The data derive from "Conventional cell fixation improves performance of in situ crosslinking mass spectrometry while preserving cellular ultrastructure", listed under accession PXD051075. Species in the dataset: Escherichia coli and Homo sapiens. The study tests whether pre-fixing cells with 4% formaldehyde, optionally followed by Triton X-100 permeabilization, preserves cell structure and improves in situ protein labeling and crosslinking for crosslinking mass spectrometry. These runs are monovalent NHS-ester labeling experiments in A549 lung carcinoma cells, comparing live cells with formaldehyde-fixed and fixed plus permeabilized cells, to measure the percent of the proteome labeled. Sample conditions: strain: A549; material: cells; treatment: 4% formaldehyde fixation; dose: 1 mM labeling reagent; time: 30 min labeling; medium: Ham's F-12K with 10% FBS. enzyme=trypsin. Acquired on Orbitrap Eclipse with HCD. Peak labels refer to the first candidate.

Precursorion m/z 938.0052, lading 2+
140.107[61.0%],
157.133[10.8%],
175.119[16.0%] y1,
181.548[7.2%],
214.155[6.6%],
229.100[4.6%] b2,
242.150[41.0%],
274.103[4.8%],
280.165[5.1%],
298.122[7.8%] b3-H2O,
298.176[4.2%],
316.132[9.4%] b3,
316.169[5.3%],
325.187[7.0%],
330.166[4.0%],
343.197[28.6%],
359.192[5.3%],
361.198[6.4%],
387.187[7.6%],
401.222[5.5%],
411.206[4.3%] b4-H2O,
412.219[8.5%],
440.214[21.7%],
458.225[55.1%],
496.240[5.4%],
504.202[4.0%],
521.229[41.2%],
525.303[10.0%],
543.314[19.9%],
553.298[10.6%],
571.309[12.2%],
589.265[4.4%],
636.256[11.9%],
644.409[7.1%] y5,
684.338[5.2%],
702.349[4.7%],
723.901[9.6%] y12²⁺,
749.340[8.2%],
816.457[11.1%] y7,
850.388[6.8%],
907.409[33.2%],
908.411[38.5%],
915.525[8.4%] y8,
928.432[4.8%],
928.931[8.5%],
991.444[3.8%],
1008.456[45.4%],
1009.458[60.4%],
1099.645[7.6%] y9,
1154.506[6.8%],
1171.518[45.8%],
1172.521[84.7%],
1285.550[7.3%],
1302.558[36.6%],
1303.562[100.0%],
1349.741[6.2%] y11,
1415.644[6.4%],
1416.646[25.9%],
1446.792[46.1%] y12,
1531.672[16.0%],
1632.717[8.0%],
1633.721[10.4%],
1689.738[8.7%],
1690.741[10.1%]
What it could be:
- MPSLPSYK[Propionyl]VGDK[Propionyl]IATR [weak]
Measured neutral mass: 1873.996 Da